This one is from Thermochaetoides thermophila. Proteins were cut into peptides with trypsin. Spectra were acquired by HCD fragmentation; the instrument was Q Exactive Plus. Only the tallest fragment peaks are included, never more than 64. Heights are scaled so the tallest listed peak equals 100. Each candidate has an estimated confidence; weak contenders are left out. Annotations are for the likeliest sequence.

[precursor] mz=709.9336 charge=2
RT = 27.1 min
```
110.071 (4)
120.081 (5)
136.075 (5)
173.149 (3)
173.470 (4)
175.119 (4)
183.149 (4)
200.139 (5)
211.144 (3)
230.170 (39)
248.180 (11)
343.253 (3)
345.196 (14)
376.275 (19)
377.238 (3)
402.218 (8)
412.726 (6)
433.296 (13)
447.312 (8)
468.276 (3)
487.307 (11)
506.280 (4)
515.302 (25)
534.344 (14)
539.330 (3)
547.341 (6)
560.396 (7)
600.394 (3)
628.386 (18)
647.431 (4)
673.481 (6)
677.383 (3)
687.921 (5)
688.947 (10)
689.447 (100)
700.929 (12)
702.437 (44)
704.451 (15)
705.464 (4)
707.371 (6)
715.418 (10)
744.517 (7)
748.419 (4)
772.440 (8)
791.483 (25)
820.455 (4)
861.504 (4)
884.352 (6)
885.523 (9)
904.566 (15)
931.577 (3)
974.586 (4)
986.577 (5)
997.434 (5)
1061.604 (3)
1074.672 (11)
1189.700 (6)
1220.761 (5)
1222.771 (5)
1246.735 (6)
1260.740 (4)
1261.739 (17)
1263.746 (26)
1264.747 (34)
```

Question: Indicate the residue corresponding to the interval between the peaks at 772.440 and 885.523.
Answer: The two peaks differ by 113.083; this matches leucine or isoleucine (L/I), residue mass 113.084.

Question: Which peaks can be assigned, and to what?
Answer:
cleaved tag: 230.17
b1: 345.20
y1: 376.28
b2: 402.22
y2: 433.30
a3: 487.31
b3: 515.30
y3: 534.34
a4: 600.39
b4: 628.39
y4: 647.43
parent-H2O 2+: 700.93
y5: 704.45
b5: 715.42
b6: 772.44
y6: 791.48
b7: 885.52
y7: 904.57
b8: 986.58
y9: 1074.67

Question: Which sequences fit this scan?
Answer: {"[TMT6plex]-DGLLSGLTGK[TMT6plex]": "99%"}